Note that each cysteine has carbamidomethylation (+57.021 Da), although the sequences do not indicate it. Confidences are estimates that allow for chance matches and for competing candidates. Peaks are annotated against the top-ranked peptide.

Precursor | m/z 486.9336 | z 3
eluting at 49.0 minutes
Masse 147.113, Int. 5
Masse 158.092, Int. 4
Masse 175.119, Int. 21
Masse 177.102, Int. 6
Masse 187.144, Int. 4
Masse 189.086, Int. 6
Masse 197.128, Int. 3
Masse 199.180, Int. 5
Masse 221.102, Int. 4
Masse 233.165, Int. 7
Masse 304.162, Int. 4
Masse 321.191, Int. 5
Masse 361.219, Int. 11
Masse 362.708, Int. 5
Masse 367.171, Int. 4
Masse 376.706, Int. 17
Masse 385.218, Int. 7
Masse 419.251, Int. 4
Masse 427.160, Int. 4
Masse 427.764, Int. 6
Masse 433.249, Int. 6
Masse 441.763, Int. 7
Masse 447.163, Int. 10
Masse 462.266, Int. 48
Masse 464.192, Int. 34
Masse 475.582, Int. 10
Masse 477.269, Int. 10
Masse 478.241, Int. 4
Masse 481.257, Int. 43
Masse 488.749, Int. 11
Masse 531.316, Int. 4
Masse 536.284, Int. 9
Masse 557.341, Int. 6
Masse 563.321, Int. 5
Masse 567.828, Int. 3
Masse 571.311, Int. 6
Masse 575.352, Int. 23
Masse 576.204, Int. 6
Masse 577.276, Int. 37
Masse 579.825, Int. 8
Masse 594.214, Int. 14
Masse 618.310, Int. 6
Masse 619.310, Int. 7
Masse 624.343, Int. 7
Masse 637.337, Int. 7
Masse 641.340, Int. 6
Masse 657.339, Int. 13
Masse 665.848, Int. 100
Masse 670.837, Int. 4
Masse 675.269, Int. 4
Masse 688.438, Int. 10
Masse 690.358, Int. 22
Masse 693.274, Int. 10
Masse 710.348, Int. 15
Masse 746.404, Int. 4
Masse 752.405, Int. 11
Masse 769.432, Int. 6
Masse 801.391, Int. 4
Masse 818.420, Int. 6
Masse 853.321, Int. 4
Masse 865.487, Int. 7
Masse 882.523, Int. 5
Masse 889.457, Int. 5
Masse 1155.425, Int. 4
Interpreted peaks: 175.119 y1 +R, 304.162 y2 +E, 464.192 y3 +C, 577.276 y4 +I, 690.358 y5 +L, 818.420 y6 +Q, 889.457 y7 +A, 579.825 y9^2+ +RI, 637.337 y10^2+ +D, 665.848 y11^2+ +G, 321.191 b6^2+, 769.432 b7 +Q, 385.218 b7^2+, 882.523 b8 +L, 441.763 b8^2+, 158.092 y1-NH3, 447.163 y3-NH3, 801.391 y6-NH3, 571.311 y9-NH3^2+, 657.339 y11-NH3^2+, 624.343 b6-NH3, 752.405 b7-NH3, 376.706 b7-NH3^2+, 865.487 b8-NH3, 433.249 b8-NH3^2+, 481.257 parent-NH3^3+
Peptide matches:
1. KGDRIAQLICER: very high
Chemical formula: C60H107N21O19S
Monoisotopic mass: 1457.7773 Da
Share of listed intensity explained: 57%
Bonds covered: 10 of 11
Observed mass: 1457.779 Da
Residues the ladder does not order: R4-I5

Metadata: The sample is from Homo sapiens. Conditions of this sample: strain: NB4; material: cells; medium: RPMI-1640; method: label-free nanoLC-MS/MS, Q Exactive, Top10 HCD. The sample was digested using trypsin. Fragmentation | HCD.